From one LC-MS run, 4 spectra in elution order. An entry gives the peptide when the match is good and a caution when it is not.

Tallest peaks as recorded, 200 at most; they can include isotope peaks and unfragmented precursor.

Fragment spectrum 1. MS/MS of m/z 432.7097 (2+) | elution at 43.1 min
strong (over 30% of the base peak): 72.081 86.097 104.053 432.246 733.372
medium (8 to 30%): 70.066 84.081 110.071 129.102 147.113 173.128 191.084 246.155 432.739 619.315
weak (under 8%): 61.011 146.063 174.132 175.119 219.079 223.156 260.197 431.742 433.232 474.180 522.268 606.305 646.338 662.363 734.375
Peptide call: MSEQELK (moderate, 70%); else something else (very weak, 30%)
Ions assigned: {"104.053": "immonium M", "733.372": "y6", "86.097": "immonium L/I", "129.102": "y1-H2O", "84.081": "immonium K-NH3", "147.113": "y1", "191.084": "a2", "646.338": "y5", "734.375": "y6 isotope", "260.197": "y2", "219.079": "b2", "474.180": "internal-SEQE"}

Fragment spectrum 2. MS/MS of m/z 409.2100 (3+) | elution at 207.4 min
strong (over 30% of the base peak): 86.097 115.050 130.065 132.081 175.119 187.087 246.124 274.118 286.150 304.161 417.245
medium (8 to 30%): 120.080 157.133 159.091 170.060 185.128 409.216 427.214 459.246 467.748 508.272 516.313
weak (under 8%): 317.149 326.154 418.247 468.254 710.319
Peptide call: NPSNPAEVIER (strong, 90%)
Elemental formula: C51H84N16O19
Bond coverage: 4 of 10
Source protein: Aldehyde dehydrogenase family protein (C2H86_09120, A0A6I6XFS2)
Ions assigned: {"86.097": "immonium L/I", "417.245": "y3", "175.119": "y1", "304.161": "y2", "286.150": "y2-H2O", "516.313": "y4", "418.247": "y3 isotope"}

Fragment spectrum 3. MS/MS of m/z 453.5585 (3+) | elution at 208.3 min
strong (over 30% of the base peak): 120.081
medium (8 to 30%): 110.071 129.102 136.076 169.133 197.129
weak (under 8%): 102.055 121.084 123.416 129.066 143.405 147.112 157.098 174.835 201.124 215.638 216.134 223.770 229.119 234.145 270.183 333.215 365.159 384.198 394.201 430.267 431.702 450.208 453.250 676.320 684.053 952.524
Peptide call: none found

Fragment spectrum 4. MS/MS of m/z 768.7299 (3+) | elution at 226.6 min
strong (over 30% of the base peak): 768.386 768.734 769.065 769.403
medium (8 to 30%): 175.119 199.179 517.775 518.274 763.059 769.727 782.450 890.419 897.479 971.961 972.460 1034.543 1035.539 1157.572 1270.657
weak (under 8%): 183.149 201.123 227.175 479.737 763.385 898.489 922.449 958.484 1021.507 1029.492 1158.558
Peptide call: SPNRFELNAQIHDFLAYLR (strong, 90%)
Elemental formula: C105H158N30O29
Bond coverage: 7 of 18
Source protein: Uncharacterized protein (PP_0695, Q88Q03)
Ions assigned: {"769.065": "prec^3 isotope", "768.734": "prec^3", "769.403": "prec^3 2nd isotope", "1034.543": "y8", "897.479": "y7", "517.775": "y8^2", "1035.539": "y8 isotope", "782.450": "y6", "1157.572": "b10", "763.059": "prec-NH3^3", "175.119": "y1", "518.274": "y8^2 isotope", "1270.657": "b11", "1029.492": "b9", "898.489": "y7 isotope", "958.484": "b8", "479.737": "b8^2"}

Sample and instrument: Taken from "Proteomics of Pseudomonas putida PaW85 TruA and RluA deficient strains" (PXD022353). The material is from Pseudomonas putida KT2440. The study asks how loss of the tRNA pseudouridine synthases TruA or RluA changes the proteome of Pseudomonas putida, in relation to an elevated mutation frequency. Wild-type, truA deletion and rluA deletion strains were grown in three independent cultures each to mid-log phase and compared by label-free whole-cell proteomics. Recorded for this sample: strain: PaW85 (KT2440 isogenic); material: whole cells; genotype: wild type; medium: M9 glucose + casamino acids; time: mid-log phase. Proteins were digested with trypsin. The mass spectrometer was LTQ Orbitrap XL.